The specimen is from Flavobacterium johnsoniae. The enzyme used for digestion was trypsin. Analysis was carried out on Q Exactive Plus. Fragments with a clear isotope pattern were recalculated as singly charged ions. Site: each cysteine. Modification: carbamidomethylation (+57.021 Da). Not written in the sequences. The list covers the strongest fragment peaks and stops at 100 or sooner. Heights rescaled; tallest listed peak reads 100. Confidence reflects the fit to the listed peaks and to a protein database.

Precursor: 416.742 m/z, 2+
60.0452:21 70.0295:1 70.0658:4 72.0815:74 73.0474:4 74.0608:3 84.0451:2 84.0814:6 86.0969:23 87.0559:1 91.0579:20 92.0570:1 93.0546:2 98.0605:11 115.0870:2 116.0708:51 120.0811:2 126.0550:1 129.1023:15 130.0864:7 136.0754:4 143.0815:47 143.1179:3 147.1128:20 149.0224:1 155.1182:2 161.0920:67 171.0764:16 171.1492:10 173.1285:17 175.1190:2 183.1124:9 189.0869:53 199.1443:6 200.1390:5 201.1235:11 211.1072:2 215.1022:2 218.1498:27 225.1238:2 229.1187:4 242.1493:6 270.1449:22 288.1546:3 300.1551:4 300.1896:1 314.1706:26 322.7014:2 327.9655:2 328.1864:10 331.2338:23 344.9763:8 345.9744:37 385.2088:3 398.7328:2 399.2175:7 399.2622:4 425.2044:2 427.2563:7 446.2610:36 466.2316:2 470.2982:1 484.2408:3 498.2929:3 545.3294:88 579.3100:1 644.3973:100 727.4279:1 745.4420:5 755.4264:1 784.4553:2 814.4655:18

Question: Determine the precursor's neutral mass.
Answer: In daltons, 831.469, from (m/z − 1.00728) × 2.

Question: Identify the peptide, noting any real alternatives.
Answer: STVVDIAK (confidence 99%)

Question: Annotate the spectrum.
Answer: 147.1128 [y1]; 218.1498 [y2]; 331.2338 [y3]; 446.2610 [y4]; 545.3294 [y5]; 644.3973 [y6]; 322.7014 [y6++]; 745.4420 [y7]; 189.0869 [b2]; 288.1546 [b3]; 129.1023 [y1-H2O]; 130.0864 [y1-NH3]; 200.1390 [y2-H2O]; 201.1235 [y2-NH3]; 727.4279 [y7-H2O]; 171.0764 [b2-H2O]; 270.1449 [b3-H2O]; 484.2408 [b5-H2O]; 60.0452 [a1]; 161.0920 [a2]; 171.1492 [internal VV-CO]; 199.1443 [internal VV]; 215.1022 [internal VD]; 229.1187 [internal DI]; 300.1551 [internal DIA]; 300.1896 [internal TVV]; 314.1706 [internal VVD]; 328.1864 [internal VDI]; 427.2563 [internal VVDI]; 72.0815 [immonium V]; 74.0608 [immonium T]; 84.0814 [immonium K-NH3]; 86.0969 [immonium L/I]